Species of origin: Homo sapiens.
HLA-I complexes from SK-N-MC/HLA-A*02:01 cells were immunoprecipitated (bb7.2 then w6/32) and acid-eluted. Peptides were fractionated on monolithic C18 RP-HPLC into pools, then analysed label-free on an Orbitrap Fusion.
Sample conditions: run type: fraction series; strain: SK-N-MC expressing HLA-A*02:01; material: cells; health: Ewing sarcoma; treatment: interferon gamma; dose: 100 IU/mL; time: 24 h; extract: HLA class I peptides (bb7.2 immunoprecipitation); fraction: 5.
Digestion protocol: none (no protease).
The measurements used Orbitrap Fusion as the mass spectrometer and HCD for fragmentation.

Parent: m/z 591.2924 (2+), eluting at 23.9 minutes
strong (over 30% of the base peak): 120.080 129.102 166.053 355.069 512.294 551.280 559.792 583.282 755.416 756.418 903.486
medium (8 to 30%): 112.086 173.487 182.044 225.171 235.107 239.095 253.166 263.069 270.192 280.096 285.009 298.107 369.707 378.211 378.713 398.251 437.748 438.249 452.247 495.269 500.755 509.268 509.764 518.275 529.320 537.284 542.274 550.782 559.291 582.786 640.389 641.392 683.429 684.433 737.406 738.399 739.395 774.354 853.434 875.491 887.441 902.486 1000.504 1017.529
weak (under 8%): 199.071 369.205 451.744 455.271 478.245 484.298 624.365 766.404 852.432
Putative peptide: RLQGGKDFNM[+15.9949] 99%
Modified residues: oxidation on M10
Elemental formula: C49H80N16O16S
Monoisotopic mass: 1180.5659 Da
Mass error: +3.7 ppm
Intensity explained: 30%
Bonds covered: 8 of 9
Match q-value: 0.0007
Measured neutral mass: 1180.570 Da
Residues the ladder does not order: R1-L2
Fragment ions: imm R-NH3 112.09, imm F 120.08, y1+ 166.05, b2-NH3+ 253.17, y2-NH3+ 263.07, b2+ 270.19, y2+ 280.10, b7-H2O++ 369.21, b7++ 378.21, b3+ 398.25, b4-NH3+ 438.25, b8++ 451.74, b4+ 455.27, a5+ 484.30, b5-NH3+ 495.27, b5+ 512.29, p-CH4SO++ 559.29, b6+ 640.39, b7-H2O+ 737.41, b7+ 755.42, b8+ 902.49